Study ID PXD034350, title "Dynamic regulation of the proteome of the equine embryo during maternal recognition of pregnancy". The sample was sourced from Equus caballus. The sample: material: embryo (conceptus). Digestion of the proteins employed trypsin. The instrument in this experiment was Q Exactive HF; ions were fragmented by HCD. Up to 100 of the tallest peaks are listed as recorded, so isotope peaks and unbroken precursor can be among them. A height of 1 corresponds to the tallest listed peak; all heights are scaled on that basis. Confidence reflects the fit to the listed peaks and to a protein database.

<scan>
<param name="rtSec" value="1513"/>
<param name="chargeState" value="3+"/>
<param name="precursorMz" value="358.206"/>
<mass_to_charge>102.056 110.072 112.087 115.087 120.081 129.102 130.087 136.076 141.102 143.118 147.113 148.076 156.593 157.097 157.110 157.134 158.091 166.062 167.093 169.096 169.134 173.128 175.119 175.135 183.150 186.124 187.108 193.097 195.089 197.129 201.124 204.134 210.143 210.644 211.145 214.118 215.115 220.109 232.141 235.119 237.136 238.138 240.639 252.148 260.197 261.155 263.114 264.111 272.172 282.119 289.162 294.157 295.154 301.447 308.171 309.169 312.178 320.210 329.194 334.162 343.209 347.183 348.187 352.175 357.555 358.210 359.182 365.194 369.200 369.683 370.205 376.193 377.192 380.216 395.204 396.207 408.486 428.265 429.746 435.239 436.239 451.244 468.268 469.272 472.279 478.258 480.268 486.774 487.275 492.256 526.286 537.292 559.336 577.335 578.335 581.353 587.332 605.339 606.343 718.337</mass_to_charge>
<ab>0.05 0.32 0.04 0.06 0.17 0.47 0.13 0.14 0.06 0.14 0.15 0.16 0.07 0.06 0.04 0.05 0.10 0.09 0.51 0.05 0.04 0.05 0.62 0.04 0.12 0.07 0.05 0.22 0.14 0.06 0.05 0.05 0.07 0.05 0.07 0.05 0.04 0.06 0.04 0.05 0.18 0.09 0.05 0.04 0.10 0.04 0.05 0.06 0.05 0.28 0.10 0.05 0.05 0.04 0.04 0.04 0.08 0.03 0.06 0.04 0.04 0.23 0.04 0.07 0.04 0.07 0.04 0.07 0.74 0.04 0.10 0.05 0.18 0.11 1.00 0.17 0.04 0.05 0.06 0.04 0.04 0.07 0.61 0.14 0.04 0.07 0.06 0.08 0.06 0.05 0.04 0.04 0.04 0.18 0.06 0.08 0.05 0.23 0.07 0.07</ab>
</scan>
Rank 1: H[Carbamidomethyl]SLPLVGHR (0.60); alternatively [Carbamidomethyl]-HSLPLVGHR (0.25)
Protein match: Protein disulfide-isomerase (PDIA4, F6WGL8); Protein positions: 995-1003; Protein's organism: Equus caballus; Neutral mass: 1071.596 Da
Identified fragments for the first candidate: 175.119 y1, 312.178 y2, 156.593 y2++, 369.200 y3, 468.268 y4, 581.353 y5, 282.119 b2, 395.204 b3, 492.256 b4, 605.339 b5, 157.110 y1-H2O, 158.091 y1-NH3, 295.154 y2-NH3, 352.175 y3-NH3, 451.244 y4-NH3, 264.111 b2-H2O, 377.192 b3-H2O, 587.332 b5-H2O, 167.093 a1, 129.102 int VG-CO, 157.097 int VG, 173.128 int SL-CO, 183.150 int LP-CO, 195.089 int GH, 201.124 int SL, 211.145 int LP, 294.157 int VGH, 110.072 immonium H, 112.087 immonium R-NH3, 370.205 y3 isotope, 396.207 b3 isotope, 469.272 y4 isotope, 606.343 b5 isotope